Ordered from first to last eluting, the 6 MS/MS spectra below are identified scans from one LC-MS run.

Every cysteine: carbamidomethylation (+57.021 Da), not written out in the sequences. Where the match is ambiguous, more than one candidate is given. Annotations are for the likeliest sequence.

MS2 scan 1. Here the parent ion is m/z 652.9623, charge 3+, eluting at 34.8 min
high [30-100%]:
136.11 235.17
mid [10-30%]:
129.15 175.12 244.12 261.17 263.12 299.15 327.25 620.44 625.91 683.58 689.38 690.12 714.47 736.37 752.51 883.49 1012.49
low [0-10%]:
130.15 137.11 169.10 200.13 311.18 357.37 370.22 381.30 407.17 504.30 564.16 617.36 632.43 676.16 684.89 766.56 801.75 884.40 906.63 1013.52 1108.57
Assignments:
mz,ion
129.15,y1-H2O
136.11,Imm-Y
235.17,a2
244.12,y2-NH3
261.17,y2
263.12,b2
620.44,y13++
632.43,y7
684.89,y14++
766.56,y15++
883.49,y10
884.40,y10 iso1
1012.49,y11
1013.52,y11 iso1
1108.57,y12-NH3
Top candidate: VYYYENIEGGHGGAADNK, fairly high, 90%
Elemental formula: C86H121N23O30; Precursor error: +0.1 ppm; Order not shown by the fragments: V1-Y2, N6-I7, G9-H11, G12-D16, N17-K18

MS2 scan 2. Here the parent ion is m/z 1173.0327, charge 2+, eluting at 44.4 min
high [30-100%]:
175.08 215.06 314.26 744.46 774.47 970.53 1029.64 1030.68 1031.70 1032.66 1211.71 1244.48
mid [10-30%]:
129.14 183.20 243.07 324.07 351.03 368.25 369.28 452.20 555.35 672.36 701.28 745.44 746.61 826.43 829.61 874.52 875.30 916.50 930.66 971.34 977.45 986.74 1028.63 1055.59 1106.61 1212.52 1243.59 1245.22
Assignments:
mz,ion
175.08,y1
215.06,a3
243.07,b3
701.28,a7
774.47,y7
970.53,y18++
971.34,b10
1211.71,y11
1212.52,y11 iso1
Top candidate: GGQYPPEQGGYPPQDQGGYPPR, fairly high, 90%
Elemental formula: C104H145N29O34; Precursor error: -0.0 ppm; Order not shown by the fragments: G1-Q3, P5-G10, P12-D15, Q16-P21

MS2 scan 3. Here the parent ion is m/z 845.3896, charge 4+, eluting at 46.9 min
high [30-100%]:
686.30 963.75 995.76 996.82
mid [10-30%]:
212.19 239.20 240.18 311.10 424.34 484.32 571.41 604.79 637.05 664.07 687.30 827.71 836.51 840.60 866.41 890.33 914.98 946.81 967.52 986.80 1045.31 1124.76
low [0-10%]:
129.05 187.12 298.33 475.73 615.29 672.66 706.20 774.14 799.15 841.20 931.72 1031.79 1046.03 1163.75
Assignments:
mz,ion
239.20,b2
424.34,b4
571.41,b5
686.30,b6
687.30,b6 iso1
706.20,y6
799.15,y22+++
840.60,y15++
866.41,b8-H2O or y24+++
890.33,y16++
967.52,b9-H2O
986.80,y18-H2O++
995.76,y18++
1045.31,y19++
1163.75,y10 or b22-H2O++
Top candidate: THGQFDPTTM(ox)GTVPNVGLM(ox)AQKAEEYGSHDK, fairly high, 90%
Elemental formula: C143H220N40O51S2; Precursor error: +0.0 ppm; Order not shown by the fragments: T1-H2, G3-Q4, P7-T9, M10-T12, P14-N15, G17-E25, Y26-K31

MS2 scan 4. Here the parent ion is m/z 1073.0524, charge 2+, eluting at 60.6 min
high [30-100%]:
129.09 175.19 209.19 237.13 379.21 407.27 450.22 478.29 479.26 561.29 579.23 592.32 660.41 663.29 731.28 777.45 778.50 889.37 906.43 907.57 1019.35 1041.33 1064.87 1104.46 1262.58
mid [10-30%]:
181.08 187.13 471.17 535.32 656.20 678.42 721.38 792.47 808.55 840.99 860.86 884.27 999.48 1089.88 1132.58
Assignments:
mz,ion
175.19,y1
379.21,a4
407.27,b4
450.22,a5 or y3-NH3
478.29,b5
561.29,b6-H2O
579.23,b6
660.41,b7-H2O
663.29,y5
678.42,b7
721.38,a8
731.28,b8-H2O
792.47,y6
860.86,y16-H2O++
884.27,a9
1041.33,b10
1064.87,p-NH3++
1104.46,y10
Top candidate: GIVHATVAYEGAAIEPVYER, fairly high, 90%
Elemental formula: C97H149N25O30; Precursor error: +0.0 ppm; Order not shown by the fragments: G1-H4, A8-E10, G11-I14, P16-E19

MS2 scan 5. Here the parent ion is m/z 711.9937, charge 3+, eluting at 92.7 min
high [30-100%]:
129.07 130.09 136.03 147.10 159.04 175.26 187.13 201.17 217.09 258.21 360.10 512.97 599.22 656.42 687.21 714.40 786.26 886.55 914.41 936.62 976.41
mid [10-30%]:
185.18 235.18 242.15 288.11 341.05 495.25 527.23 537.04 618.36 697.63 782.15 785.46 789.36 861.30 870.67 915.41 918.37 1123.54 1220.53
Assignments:
mz,ion
129.07,a1
136.03,Imm-Y
159.04,Imm-W
175.26,y1
242.15,a2
527.23,b4
599.22,y5
656.42,b5
714.40,y6
785.46,b6
861.30,y7
914.41,b7
915.41,b7 iso1
976.41,y8
1123.54,y9
1220.53,y10
Top candidate: RLWAEEEPFDFDGGFYR, high, 99%
Elemental formula: C100H132N24O29; Precursor error: +0.0 ppm; Order not shown by the fragments: R1-A4, G13-Y16

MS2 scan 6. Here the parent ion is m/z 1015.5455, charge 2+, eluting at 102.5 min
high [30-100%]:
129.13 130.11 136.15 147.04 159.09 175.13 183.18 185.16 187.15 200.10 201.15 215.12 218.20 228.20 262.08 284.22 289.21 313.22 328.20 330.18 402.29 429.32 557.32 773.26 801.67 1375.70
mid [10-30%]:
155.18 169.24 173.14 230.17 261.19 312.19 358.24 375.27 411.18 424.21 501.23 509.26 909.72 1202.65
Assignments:
mz,ion
129.13,y1-H2O
147.04,y1
187.15,a2
200.10,y2-H2O
201.15,y2-NH3
215.12,b2
218.20,y2
289.21,y3
328.20,b3
402.29,y4
411.18,b4-H2O
429.32,b4
773.26,y15++
801.67,y16++
1202.65,y11
Top candidate: VDLTGGLGDIKIDMAELAAK, fairly high, 90%
Elemental formula: C88H152N22O30S; Precursor error: -0.0 ppm; Order not shown by the fragments: V1-D2, G6-D9, I10-E16

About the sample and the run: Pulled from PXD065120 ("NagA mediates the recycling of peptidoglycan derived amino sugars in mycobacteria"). The sample analysed here came from Mycolicibacterium smegmatis. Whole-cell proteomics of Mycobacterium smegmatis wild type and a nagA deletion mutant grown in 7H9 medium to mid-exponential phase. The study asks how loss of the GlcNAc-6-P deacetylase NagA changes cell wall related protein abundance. The sample: material: whole cells; medium: Middlebrook 7H9; time: mid-exponential phase (OD600 0.8); genotype: wild type. Enzymatic digestion was performed using trypsin. The data come from Orbitrap Fusion. Fragment m/z values are accurate only to about 0.5.